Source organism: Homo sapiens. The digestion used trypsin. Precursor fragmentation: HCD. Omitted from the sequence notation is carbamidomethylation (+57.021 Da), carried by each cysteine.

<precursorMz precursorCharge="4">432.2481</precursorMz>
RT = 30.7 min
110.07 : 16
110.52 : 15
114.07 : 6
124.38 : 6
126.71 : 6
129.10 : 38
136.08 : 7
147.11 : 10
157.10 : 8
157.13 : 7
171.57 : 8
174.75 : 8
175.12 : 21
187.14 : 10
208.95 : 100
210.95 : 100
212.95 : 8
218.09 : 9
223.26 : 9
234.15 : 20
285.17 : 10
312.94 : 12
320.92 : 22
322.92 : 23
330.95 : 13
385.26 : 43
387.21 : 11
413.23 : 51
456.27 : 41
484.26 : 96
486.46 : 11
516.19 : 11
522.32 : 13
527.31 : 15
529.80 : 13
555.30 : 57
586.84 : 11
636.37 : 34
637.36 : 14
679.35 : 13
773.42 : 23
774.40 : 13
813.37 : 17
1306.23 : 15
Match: RGAQAAIATLHNHPLR (confident, 99%)
Modifications: none
Formula: C74H124N28O20
Calculated mass: 1724.9547 Da
Precursor mass error: +5.0 ppm
Share of listed intensity explained: 45%
Bonds covered: 10 of 15
Source protein: Dead end protein homolog 1 (DND1, Q8IYX4)
Protein positions: 109-124
Taxon: Homo sapiens
Order not shown by the fragments: R1-A3, A8-L10, P14-L15
Interpreted peaks: 110.07: imm H; 175.12: y1; 285.17: b3; 385.26: y3; 387.21: y6^2+; 413.23: b4; 456.27: a5; 484.26: b5; 522.32: y4; 527.31: a6; 529.80: y9^2+; 555.30: b6; 636.37: y5; 773.42: y6